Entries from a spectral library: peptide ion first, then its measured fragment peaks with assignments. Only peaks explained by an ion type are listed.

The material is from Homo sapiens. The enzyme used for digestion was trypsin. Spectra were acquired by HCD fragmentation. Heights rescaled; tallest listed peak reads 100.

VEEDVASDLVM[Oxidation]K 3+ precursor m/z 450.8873
- [129.102, 34.86] (y(1)-H2O)
- [130.086, 18.98] (y(1)-NH3)
- [143.118, 13.16] (internal VA-CO)
- [147.113, 20.87] (y(1))
- [171.113, 6.87] (internal VA)
- [187.107, 16.04] (internal DV-CO)
- [201.123, 99.71] (a(2))
- [203.066, 17.75] (internal SD)
- [215.103, 6.10] (internal DV)
- [227.067, 11.00] (internal ED-H2O)
- [229.118, 100.00] (b(2))
- [230.150, 25.61] (y(2)-CH4SO)
- [245.076, 16.99] (internal ED)
- [247.111, 12.15] (internal VM[Oxidation])
- [286.141, 7.15] (internal DVA)
- [294.148, 75.68] (y(2))
- [316.151, 28.30] (internal SDL)
- [326.134, 6.58] (internal EDV-H2O)
- [329.218, 20.45] (y(3)-CH4SO)
- [344.145, 16.48] (internal EDV)
- [356.109, 29.49] (internal EED-H2O)
- [358.161, 19.76] (b(3))
- [374.119, 28.34] (internal EED)
- [393.216, 53.86] (y(3))
- [442.303, 20.75] (y(4)-CH4SO)
- [445.191, 6.99] (a(4))
- [455.177, 17.58] (b(4)-H2O)
- [473.187, 85.84] (b(4))
- [506.302, 44.17] (y(4))
- [557.329, 22.19] (y(5)-CH4SO)
- [572.256, 31.32] (b(5))
- [621.330, 54.44] (y(5))
- [644.361, 45.46] (y(6)-CH4SO)
- [708.360, 77.49] (y(6))
- [715.396, 6.34] (y(7)-CH4SO)
- [761.384, 19.41] (y(7)-H2O)
- [779.396, 10.98] (y(7))
Est. probability: 99%

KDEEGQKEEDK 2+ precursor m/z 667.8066
- [101.107, 3.81] (a(1))
- [129.102, 72.15] (y(1)-H2O)
- [130.086, 13.08] (y(1)-NH3)
- [147.112, 31.42] (y(1))
- [226.118, 13.49] (b(2)-H2O)
- [227.102, 3.11] (b(2)-NH3)
- [244.128, 24.28] (b(2))
- [262.138, 40.31] (y(2))
- [355.159, 3.36] (b(3)-H2O)
- [373.173, 17.80] (b(3))
- [391.182, 11.29] (y(3))
- [474.217, 3.04] (a(4))
- [484.205, 2.94] (b(4)-H2O)
- [502.214, 13.80] (b(4))
- [520.225, 18.10] (y(4))
- [537.241, 14.71] (b(9)^2)
- [546.242, 12.66] (y(9)^2)
- [594.754, 31.60] (b(10)^2)
- [603.759, 59.32] (y(10)^2)
- [648.320, 11.65] (y(5))
- [658.800, 100.00] (precursor-H2O^2)
- [687.294, 10.20] (b(6))
- [815.388, 16.69] (b(7))
- [833.401, 26.93] (y(7))
- [926.426, 7.67] (b(8)-H2O)
- [944.429, 12.18] (b(8))
- [945.410, 3.71] (y(8)-NH3)
- [962.438, 11.63] (y(8))
- [1055.468, 3.23] (b(9)-H2O)
- [1073.473, 23.27] (b(9))
- [1074.457, 10.87] (y(9)-NH3)
- [1091.489, 22.00] (y(9))
- [1188.503, 27.22] (b(10))
- [1189.486, 16.29] (y(10)-NH3)
- [1206.508, 45.05] (y(10))
Est. probability: 99%